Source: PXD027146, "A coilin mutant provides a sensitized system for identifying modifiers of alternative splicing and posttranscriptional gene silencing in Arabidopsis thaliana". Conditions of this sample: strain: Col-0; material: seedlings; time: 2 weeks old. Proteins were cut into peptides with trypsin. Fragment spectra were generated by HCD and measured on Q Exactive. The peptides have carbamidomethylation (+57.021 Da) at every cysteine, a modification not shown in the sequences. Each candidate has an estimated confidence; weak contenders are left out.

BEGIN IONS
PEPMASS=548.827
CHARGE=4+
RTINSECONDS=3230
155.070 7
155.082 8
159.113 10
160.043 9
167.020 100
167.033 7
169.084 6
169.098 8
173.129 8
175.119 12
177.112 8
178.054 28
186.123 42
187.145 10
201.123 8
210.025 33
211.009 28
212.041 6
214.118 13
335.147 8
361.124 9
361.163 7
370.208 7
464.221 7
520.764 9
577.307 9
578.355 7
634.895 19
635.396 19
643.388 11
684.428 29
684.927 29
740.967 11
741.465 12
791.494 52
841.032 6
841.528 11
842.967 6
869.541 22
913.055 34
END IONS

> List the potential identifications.
NVGPSGVTIVIIRKDLIGNAR (0.99)

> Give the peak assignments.
175.119 is y1, 186.123 is a2, 214.118 is b2, 578.355 is y10++, 634.895 is y11++, 635.396 is y11++ iso1, 643.388 is y6, 684.428 is y12++, 684.927 is y12++ iso1, 740.967 is y13++, 741.465 is y13++ iso1, 791.494 is y14++, 841.032 is y15++, 841.528 is y15++ iso1, 869.541 is y16++, 913.055 is y17++

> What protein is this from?
Phosphoserine aminotransferase 2, chloroplastic (PSAT2, Q9SHP0), residues 258 to 278; number of other genes with the same peptide: 2.

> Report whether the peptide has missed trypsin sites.
The chain stayed uncut after R13 and K14, which makes 2.

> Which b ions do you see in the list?
b2.